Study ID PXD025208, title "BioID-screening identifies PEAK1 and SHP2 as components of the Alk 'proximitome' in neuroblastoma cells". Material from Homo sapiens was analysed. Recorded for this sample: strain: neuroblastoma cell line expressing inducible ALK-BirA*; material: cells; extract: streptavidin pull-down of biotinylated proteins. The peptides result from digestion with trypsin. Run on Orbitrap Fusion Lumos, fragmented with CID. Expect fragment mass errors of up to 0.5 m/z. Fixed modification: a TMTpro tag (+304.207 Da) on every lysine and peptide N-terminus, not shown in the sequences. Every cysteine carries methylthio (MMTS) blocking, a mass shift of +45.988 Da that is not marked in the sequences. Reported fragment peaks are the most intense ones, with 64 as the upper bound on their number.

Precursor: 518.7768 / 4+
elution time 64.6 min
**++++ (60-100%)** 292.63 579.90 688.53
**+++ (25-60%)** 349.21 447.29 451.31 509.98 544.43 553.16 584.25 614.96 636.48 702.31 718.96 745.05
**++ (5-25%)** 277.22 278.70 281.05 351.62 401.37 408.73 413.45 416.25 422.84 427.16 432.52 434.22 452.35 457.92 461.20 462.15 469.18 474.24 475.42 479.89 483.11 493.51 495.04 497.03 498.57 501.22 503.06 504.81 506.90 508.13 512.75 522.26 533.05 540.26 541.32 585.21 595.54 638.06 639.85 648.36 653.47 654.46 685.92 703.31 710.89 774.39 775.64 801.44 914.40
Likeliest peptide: AAHIFNEALVCHQIR
Match probability: 0.99
Modifications: only the fixed ones
Matched intensity: 58%
Bonds covered: 11 of 14
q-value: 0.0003
From protein: Unconventional myosin-Ib (MYO1B, O43795)
Protein's organism: Homo sapiens
Neutral mass: 2071.078 Da
What each peak is: 688.53 y11++, 579.90 b8++, 292.63 b3++, 636.48 b9++, 745.05 y12++, 702.31 y5, 584.25 b3, 447.29 b2, 544.43 b7++, 614.96 y10++, 349.21 b4++, 685.92 b10++, 416.25 y3, 351.62 y5++, 801.44 y6, 703.31 y5 isotope, 479.89 b6++, 401.37 y6++, 422.84 b5++, 493.51 y8++, 457.92 y7++, 585.21 b3 isotope, 914.40 y7, 277.22 y4++